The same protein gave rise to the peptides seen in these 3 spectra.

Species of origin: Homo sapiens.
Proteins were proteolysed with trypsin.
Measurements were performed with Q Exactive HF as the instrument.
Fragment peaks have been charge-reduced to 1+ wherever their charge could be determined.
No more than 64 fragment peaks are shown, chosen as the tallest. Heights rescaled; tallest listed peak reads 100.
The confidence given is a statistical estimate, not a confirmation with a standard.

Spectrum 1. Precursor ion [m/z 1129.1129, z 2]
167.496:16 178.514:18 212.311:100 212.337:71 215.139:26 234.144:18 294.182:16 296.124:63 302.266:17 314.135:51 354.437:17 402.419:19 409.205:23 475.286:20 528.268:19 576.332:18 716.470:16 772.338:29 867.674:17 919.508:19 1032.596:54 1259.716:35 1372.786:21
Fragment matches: y(2) 234.144, y(4) 475.286, y(5) 576.332, y(8) 919.508, y(9) 1032.596, y(11) 1259.716, y(12) 1372.786, b(3) 314.135, b(5) 528.268, b(7) 772.338, b(3)-H2O 296.124, b(4)-H2O 409.205, TL internal 215.139
Best match: DPTLTDELLNILTELTQLSK
How sure: almost certain

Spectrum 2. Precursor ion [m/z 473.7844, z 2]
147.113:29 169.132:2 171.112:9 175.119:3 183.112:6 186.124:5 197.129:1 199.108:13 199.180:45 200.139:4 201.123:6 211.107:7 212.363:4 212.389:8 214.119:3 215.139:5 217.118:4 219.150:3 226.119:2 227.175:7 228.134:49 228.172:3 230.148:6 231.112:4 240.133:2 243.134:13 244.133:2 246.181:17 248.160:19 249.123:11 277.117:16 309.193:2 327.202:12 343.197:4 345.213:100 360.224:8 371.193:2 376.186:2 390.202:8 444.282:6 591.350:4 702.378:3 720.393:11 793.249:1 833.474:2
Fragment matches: y(1) 147.113, y(2) 248.160, y(3) 345.213, y(4) 444.282, y(5) 591.350, y(6) 720.393, y(7) 833.474, b(2) 227.175, y(2)-H2O 230.148, y(3)-H2O 327.202, y(6)-H2O 702.378, a(2) 199.180, VP-CO internal 169.132, PT-CO internal 171.112, VP internal 197.129, PT internal 199.108, IE-CO internal 215.139, IE internal 243.134, EF-CO internal 249.123, EF internal 277.117, EFV internal 376.186, IEF internal 390.202
Best match: IIEFVPTK
How sure: almost certain

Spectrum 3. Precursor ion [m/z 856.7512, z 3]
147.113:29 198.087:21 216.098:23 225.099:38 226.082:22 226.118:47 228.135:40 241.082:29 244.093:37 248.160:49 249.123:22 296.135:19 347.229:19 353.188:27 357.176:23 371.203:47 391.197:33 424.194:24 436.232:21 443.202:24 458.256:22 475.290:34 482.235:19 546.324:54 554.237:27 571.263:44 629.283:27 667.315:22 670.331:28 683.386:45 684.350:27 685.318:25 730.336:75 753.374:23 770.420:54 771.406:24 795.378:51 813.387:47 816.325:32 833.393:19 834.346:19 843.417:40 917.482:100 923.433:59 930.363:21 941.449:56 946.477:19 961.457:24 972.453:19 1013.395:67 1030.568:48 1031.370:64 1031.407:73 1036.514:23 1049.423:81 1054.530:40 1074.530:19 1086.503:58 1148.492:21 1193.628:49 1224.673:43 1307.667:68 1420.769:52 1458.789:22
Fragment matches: y(1) 147.113, y(2) 248.160, y(3) 347.229, y(4) 475.290, y(5) 546.324, y(6) 683.386, y(7) 770.420, y(8) 917.482, y(9) 1030.568, y(10) 1193.628, y(11) 1307.667, y(12) 1420.769, b(9) 1049.423, b(10) 1148.492, y(4)-NH3 458.256, b(2)-H2O 241.082, b(7)-H2O 816.325, b(8)-H2O 930.363, b(9)-H2O 1031.407, SHA internal 296.135, LNY internal 391.197, SHAQ internal 424.194, HAQV internal 436.232, FSHA internal 443.202
Best match: EENKSDMNTVLNYIFSHAQVTK
How sure: almost certain

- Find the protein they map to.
  Acetyl-CoA carboxylase 1 (ACACA, Q13085).